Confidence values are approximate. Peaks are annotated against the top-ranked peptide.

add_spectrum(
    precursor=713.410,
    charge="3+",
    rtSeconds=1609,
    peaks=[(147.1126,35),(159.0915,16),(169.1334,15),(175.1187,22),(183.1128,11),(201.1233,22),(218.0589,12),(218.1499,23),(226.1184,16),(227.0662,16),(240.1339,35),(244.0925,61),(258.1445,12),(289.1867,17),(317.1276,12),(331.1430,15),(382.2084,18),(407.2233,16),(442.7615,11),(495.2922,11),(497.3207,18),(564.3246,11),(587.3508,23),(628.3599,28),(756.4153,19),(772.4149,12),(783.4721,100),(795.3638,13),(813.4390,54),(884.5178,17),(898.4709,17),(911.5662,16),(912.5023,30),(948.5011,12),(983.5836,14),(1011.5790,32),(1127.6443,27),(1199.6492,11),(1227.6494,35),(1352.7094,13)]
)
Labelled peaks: 147.1126 y1 +K, 218.1499 y2 +A, 289.1867 y3 +A, 587.3508 y6 +GQI, 783.4721 y8 +PV, 911.5662 y9 +K, 1127.6443 y11 +SE, 564.3246 y11++, 497.3207 b5, 628.3599 b6 +M, 756.4153 b7 +Q, 813.4390 b8 +G, 407.2233 b8++, 912.5023 b9 +V, 1011.5790 b10 +V, 1227.6494 b12 +SE, 201.1233 y2-NH3, 884.5178 a9, 983.5836 a10, 1199.6492 a12, 240.1339 internal EK-H2O, 258.1445 internal EK, 317.1276 internal MQG, 382.2084 internal PVGQ, 495.2922 internal PVGQI
Hits:
#1 RGLGLMQGVVSEKPVGQIAAK	99%
Calculated mass: 2137.2041 Da; Matched intensity: 71%; Cleavages seen: 12 of 20; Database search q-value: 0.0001; Protein's organism: Roseburia intestinalis; Precursor neutral mass: 2137.208 Da

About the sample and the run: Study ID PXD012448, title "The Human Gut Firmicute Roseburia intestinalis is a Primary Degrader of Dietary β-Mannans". This sample is of Roseburia intestinalis L1-82 origin. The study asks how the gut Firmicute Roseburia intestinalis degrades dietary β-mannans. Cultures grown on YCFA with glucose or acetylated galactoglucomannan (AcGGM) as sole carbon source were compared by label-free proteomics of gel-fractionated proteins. Recorded for this sample: strain: L1-82; genome: PRJNA30005; medium: YCFA with 0.5% glucose; time: mid-exponential phase. Cleaved with trypsin. MS/MS on Q Exactive, fragmentation by HCD.